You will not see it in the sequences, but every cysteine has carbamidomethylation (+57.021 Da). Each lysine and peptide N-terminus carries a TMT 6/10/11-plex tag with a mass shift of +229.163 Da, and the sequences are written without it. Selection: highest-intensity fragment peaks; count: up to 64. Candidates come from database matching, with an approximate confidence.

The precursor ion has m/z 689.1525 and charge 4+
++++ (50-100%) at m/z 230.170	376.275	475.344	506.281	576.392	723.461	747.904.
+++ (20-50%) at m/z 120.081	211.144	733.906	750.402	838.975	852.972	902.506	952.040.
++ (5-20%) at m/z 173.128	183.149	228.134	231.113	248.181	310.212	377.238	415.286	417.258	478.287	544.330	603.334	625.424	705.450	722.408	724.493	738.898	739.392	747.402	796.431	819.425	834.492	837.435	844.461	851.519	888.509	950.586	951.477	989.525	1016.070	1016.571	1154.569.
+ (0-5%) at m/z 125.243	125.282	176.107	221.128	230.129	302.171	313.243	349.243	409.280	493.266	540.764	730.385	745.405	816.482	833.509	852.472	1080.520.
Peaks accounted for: {"y1 +K": 376.275, "y2 +V": 475.344, "y3 +T": 576.392, "y4 +F": 723.461, "y5 +Q": 851.519, "y6 +V": 950.586, "b1 +F": 377.238, "b2 +E": 506.281, "b3 +P": 603.334, "b4 +F": 750.402, "b5 +S": 837.435, "b6 +N": 951.477, "b7 +E": 1080.520, "b9^2+ +GK": 747.904, "b10^2+ +P": 796.431, "b11^2+ +L": 852.972, "b12^2+ +V": 902.506, "b13^2+ +V": 952.040, "b14^2+ +Q": 1016.070, "y4-18": 705.450, "y5-18": 833.509, "y5-17": 834.492, "y5-18^2+": 417.258, "b5-18": 819.425, "b9-18^2+": 738.898, "b9-17^2+": 739.392, "b11-17^2+": 844.461, "a1": 349.243, "a2": 478.287, "a4": 722.408, "PL-28 internal": 183.149, "PL internal": 211.144, "VQ internal": 228.134, "PLV internal": 310.212, "PLVV internal": 409.280, "GK internal": 415.286, "EGK internal": 544.330, "GKPL internal": 625.424, "F immonium": 120.081, "whole tag": 230.170, "b14^2+ isotope": 1016.571}
Assignment: FEPFSNEGKPLVVQFTVK
Match confidence: 0.99
Lower-ranked matches: none
Monoisotopic mass: 2752.5772 Da
Mass error: +1.3 ppm
Intensity explained: 86%
Protein: Calreticulin (A0A8C5F686)
Residues: 83-100
Neutral mass: 2752.581 Da

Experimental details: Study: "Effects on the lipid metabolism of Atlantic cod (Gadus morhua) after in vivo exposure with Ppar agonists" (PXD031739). Sample organism: Gadus morhua. Juvenile male Atlantic cod were injected with the Ppar agonists WY-14,643 or GW501516 at low and high dose, or with solvent control. Liver proteomics with TMT 10-plex labelling was used to study effects on lipid metabolism. Sample conditions: material: liver. Proteins were cut into peptides with trypsin. The instrument was Q Exactive, and the fragmentation method was HCD.